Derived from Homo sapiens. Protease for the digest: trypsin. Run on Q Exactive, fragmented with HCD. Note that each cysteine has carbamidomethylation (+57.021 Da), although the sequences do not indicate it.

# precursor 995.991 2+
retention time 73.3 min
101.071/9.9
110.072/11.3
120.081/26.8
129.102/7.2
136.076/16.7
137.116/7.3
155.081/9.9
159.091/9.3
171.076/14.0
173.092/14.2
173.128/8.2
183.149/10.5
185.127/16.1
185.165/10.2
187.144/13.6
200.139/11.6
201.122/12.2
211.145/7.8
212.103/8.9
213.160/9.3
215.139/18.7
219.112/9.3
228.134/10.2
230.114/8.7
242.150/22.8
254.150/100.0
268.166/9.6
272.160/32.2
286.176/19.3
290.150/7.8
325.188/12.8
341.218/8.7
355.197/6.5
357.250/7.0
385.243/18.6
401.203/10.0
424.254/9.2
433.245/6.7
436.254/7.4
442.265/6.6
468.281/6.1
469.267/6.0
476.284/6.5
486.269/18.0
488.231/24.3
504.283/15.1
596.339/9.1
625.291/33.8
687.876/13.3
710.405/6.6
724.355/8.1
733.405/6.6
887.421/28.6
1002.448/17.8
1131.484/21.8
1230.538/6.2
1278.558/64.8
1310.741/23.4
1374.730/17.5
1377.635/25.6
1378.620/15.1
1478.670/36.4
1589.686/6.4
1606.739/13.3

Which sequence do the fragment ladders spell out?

For the precursor at m/z 995.991 in charge state 2+, the neutral mass is 1989.967 Da.

y ladder, starting at 19.018 for water plus a proton, read from the C-terminus:
y1 185.127: +166.109 = R(+10.01)
y3 401.203: +216.076 = perhaps D + T, or E + S (order unknown)
y4 488.231: +87.028 = S
y5 625.291: +137.060 = H
y6 724.355: +99.064 = V
y7 887.421: +163.066 = Y
y8 1002.448: +115.027 = D
y9 1131.484: +129.036 = E
y10 1278.558: +147.074 = F
y11 1377.635: +99.077 = V
y12 1478.670: +101.035 = T
y13 1606.739: +128.069 = Q
From the last y ion up to MH+: 384.24 = unidentified residues

The b series is read from the N-terminus and starts from a proton (1.007):
b2 173.092: +172.085 = perhaps A + T (order unknown)
b3 272.160: +99.068 = V
b4 385.243: +113.083 = L/I

These singly charged ions give only part of the sequence: {172.085}VLQTVFEDYVHS{216.076}R[+10.0083]. L = Leu or Ile.

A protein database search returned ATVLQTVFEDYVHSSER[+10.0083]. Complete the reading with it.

- AT: calculated 172.085, observed 172.085
- SE: calculated 216.075, observed 216.076
The whole peptide comes to 1989.967 Da, against 1989.967 measured.

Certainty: 0.99
Peak assignments: imm. Q = 101.071, imm. H = 110.072, imm. F = 120.081, imm. Y = 136.076, b2-18 = 155.081, b2 = 173.092, internal-TV-28 = 173.128, y1 = 185.127, internal-VL-28 = 185.165, internal-TV = 201.122, internal-QT-18 = 212.103, internal-VL = 213.160, internal-QT = 230.114, internal-LQ = 242.150, b3-18 = 254.150, b3 = 272.160, internal-VLQ = 341.218, a4 = 357.250, b4 = 385.243, y3 = 401.203, internal-TVLQ = 442.265, y4 = 488.231, b6-18 = 596.339, y5 = 625.291, y6 = 724.355, y7 = 887.421, y8 = 1002.448, y9 = 1131.484, y10 = 1278.558, y11 = 1377.635, y12 = 1478.670, y13-17 = 1589.686, y13 = 1606.739